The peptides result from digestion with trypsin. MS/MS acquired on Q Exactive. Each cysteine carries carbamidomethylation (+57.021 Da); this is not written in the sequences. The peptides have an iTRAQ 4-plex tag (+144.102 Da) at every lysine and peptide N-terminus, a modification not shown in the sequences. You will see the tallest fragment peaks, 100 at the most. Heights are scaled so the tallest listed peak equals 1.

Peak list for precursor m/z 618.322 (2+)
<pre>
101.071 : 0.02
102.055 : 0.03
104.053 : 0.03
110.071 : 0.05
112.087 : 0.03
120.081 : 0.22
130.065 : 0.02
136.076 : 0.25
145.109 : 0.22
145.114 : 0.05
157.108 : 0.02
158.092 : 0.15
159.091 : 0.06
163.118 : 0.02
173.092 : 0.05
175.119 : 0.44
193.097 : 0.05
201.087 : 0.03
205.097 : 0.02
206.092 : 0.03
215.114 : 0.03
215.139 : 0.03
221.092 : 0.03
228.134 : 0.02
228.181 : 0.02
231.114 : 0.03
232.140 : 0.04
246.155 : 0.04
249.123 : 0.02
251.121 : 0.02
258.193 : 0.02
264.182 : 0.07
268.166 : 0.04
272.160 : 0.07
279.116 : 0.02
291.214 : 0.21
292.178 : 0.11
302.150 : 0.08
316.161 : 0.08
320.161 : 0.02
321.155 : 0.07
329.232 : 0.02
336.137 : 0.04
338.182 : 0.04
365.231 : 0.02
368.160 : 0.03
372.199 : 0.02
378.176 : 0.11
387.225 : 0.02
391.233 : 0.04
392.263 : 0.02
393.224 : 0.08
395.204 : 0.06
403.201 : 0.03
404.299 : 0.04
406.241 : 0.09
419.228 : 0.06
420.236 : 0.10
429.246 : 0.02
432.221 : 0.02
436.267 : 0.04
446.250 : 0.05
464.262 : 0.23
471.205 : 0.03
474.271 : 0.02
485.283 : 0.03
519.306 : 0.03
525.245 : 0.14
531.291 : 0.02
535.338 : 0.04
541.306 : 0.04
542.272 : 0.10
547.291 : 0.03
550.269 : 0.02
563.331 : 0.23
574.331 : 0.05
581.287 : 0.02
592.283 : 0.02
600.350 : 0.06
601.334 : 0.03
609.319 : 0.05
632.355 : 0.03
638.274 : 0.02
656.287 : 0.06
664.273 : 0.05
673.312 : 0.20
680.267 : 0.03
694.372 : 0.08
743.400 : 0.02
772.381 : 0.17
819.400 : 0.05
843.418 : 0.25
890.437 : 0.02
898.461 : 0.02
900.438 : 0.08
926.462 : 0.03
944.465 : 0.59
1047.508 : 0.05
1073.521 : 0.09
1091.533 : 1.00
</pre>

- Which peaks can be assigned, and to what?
  y1 +R = 175.119, y2 +Y = 338.182, y3 +G = 395.204, y4 +F = 542.272, y5 +M = 673.312, y6 +V = 772.381, y7 +A = 843.418, y8 +T = 944.465, b1 +F = 292.178, b2 +T = 393.224, b3 +A = 464.262, b4 +V = 563.331, b5 +M = 694.372, b7 +FG = 898.461, y1-18 = 157.108, y1-17 = 158.092, y2-17 = 321.155, y3-17 = 378.176, y4-17 = 525.245, y5-17 = 656.287, y8-18 = 926.462, b3-18 = 446.250, a1 = 264.182, a2 = 365.231, a3 = 436.267, a4 = 535.338, prec-18^2+ = 609.319, int TA = 173.092, int GY-28 = 193.097, int FG = 205.097, int GY = 221.092, int VM = 231.114, int MF-28 = 251.121, int TAV = 272.160, int MF = 279.116, int MFG = 336.137, int FGY = 368.160, int TAVM = 403.201, imm(M) = 104.053, imm(R-17) = 112.087, imm(F) = 120.081, imm(Y) = 136.076, cleaved tag = 145.109

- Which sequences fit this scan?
  FTAVMFGYR (firm, 99%)

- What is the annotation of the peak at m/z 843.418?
  m/z 843.418, ion y7, the last 7 residues (AVMFGYR), charge 1+.

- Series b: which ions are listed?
  b1, b2, b3, b4, b5 and b7.

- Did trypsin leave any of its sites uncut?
  There are none.